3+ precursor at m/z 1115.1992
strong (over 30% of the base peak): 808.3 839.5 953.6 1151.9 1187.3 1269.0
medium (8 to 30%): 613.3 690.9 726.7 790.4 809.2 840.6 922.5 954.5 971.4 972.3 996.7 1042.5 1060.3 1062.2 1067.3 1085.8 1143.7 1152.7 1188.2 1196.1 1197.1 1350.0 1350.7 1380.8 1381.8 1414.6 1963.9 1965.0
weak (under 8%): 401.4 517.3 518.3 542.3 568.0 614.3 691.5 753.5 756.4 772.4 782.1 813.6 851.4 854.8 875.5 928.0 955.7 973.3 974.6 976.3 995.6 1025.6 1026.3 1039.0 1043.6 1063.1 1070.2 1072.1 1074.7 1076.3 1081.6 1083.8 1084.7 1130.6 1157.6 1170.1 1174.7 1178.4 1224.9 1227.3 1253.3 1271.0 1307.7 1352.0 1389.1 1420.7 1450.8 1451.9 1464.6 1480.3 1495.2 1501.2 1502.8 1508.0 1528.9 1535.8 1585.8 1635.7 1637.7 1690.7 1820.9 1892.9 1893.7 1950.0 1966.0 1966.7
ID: (ac)-SQQMQYYAPQQQLQQAPAQMNPEPDLLR
Conf.: 0.99
Modified residues: acetylation on the N-terminus
Chemical formula: C144H223N41O47S2
Mass error: -0.1 ppm
Backbone bonds with an ion: 15 of 27
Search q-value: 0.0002
Protein match: U-rich RNA-binding protein UBP-2 (TCDM_14059, V5BNA6)
Organism: Trypanosoma cruzi
Observed mass: 3342.576 Da
Marked peaks:
m/z 401.4: y3
m/z 517.3: b4
m/z 613.3: y5
m/z 614.3: y5 iso1
m/z 690.9: y12 2+
m/z 726.7: y13 2+
m/z 790.4: y14 2+ or b6-H2O
m/z 808.3: b6
m/z 809.2: b6 iso1
m/z 839.5: y7
m/z 840.6: y7 iso1
m/z 953.6: y8
m/z 954.5: y8 iso1
m/z 971.4: b7
m/z 972.3: b7 iso1
m/z 1039.0: y18 2+
m/z 1042.5: b8
m/z 1043.6: b8 iso1
m/z 1130.6: b19 2+
m/z 1151.9: y20 2+
m/z 1187.3: y21 2+
m/z 1196.1: b20 2+
m/z 1253.3: b21 2+
m/z 1269.0: y22 2+
m/z 1350.0: y23 2+
m/z 1380.8: y12
m/z 1381.8: y12 iso1
m/z 1414.6: b24 2+ or y24 2+
m/z 1451.9: y13
m/z 1528.9: b26 2+
m/z 1820.9: y16
m/z 1892.9: b15
m/z 1963.9: b16
m/z 1965.0: b16 iso1

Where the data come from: Sampled organism(s): Trypanosoma cruzi Dm28c. The sample was digested using trypsin. Data acquired on LTQ Orbitrap XL ETD. Fragment tolerance: 0.5 m/z.